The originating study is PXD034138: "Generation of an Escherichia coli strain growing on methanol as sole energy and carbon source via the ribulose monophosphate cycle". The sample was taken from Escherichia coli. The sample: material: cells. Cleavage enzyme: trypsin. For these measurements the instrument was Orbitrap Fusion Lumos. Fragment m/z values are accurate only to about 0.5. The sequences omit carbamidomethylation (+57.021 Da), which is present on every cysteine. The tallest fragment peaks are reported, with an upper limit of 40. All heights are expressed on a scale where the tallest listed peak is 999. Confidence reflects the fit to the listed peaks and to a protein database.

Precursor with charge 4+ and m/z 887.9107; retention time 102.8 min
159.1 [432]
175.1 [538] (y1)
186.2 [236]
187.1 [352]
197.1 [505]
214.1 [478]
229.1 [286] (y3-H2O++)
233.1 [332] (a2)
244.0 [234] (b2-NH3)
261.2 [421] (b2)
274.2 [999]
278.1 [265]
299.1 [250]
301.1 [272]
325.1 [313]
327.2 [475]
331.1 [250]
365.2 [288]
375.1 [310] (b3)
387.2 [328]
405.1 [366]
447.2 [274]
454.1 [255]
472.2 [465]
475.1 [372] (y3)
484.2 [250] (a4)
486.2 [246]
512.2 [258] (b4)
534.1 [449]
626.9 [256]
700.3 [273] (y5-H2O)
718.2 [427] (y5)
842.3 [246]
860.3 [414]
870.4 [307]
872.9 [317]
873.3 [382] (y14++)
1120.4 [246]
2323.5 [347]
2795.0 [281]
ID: LFNHLENNQSQSNGGYPPYNVELVDENHYR at M+1 (prob. 30%); alternatively LFNHLENNQSQSN[Deamidated]GGYPPYNVELVDENHYR (prob. 30%); alternatively LFNHLENNQSQSNGGYPPYN[Deamidated]VELVDENHYR (prob. 10%); alternatively LFNHLEN[Deamidated]NQSQSNGGYPPYNVELVDENHYR (prob. 5%)
Precursor neutral mass: 3547.614 Da (M+1 peak)